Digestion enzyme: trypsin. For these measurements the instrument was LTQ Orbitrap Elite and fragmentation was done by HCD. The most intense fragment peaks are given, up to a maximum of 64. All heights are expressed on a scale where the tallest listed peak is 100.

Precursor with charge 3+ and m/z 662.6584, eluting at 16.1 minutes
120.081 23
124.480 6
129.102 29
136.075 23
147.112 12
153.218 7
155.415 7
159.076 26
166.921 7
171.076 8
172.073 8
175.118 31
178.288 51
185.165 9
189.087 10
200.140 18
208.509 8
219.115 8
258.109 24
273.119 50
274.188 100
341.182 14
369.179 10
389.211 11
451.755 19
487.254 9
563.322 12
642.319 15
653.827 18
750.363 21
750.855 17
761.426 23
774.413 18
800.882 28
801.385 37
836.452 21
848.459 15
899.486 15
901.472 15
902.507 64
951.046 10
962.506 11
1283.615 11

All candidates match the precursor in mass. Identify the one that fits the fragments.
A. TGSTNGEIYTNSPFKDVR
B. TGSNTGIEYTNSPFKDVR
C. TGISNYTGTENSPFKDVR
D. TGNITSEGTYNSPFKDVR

D

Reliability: confident
Labelled peaks: 120.081 [imm F], 136.075 [imm Y], 159.076 [b2], 171.076 [internal TS-18], 172.073 [internal GN], 175.118 [y1], 189.087 [internal TS], 273.119 [b3], 274.188 [y2], 369.179 [b4-17], 389.211 [y3], 487.254 [b5], 642.319 [y11^2], 750.363 [y13^2], 761.426 [y6], 800.882 [y14^2], 801.385 [y14^2 iso1], 848.459 [y7], 962.506 [y8], 1283.615 [y11]